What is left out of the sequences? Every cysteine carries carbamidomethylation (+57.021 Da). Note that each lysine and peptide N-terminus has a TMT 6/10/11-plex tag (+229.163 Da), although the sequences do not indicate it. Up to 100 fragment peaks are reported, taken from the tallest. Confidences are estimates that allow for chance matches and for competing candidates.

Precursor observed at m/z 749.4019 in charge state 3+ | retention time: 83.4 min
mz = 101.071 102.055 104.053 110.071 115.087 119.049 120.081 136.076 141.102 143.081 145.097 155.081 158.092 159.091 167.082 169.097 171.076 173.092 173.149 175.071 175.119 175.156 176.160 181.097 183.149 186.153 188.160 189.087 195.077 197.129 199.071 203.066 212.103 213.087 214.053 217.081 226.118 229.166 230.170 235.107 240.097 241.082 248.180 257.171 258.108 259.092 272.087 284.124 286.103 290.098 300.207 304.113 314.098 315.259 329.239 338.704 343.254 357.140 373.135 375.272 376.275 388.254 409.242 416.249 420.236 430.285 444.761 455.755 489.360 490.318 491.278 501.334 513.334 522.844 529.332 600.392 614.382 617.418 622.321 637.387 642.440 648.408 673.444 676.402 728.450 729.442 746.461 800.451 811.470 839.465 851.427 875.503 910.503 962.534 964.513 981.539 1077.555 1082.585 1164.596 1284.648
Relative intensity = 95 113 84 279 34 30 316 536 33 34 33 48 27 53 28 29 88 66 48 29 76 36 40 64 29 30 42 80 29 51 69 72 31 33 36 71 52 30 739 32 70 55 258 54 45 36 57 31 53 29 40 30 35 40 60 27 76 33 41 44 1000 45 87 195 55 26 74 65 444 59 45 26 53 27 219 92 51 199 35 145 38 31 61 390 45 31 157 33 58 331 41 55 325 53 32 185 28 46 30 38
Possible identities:
* WIFYAATSDSEEQLK	0.90
Monoisotopic mass: 2245.1672 Da | Error: +7.4 ppm | Share of listed intensity explained: 71% | Cleavages seen: 14 of 14 | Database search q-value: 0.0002
Fragment annotation: y1+ +K (376.275), y2+ +L (489.360), y3+ +Q (617.418), y4+ +E (746.461), y5+ +E (875.503), y6+ +S (962.534), y7+ +D (1077.555), y8+ +S (1164.596), b1+ +W (416.249), b2+ +I (529.332), b3+ +F (676.402), b4+ +Y (839.465), b5+ +A (910.503), b6+ +A (981.539), b7+ +T (1082.585), b9+ +SD (1284.648), y3-NH3+ (600.392), y4-H2O+ (728.450), a1+ (388.254), a2+ (501.334), a3+ (648.408), a4+ (811.470), int. AA-CO (115.087), int. AA (143.081), int. AT-CO (145.097), int. AT-H2O (155.081), int. TS-H2O (171.076), int. AT (173.092), int. SD-CO (175.071), int. TS (189.087), int. SE-H2O (199.071), int. SD (203.066), int. SE (217.081), int. YA (235.107), int. EQ-H2O (240.097), int. EE-H2O (241.082), int. EQ (258.108), int. EE (259.092), int. SDS-H2O (272.087), int. TSD-H2O (286.103), int. SDS (290.098), int. TSD (304.113), imm Q (101.071), imm E (102.055), imm F (120.081), imm Y (136.076), imm W (159.091), tag ion (230.170)

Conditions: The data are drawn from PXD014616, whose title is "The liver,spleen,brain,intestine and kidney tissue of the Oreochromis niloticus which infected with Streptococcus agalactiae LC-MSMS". organism=Oreochromis niloticus niloticus. Experimental condition: fraction: 10. Protease used: trypsin. Instrument: Q Exactive; fragmentation: HCD.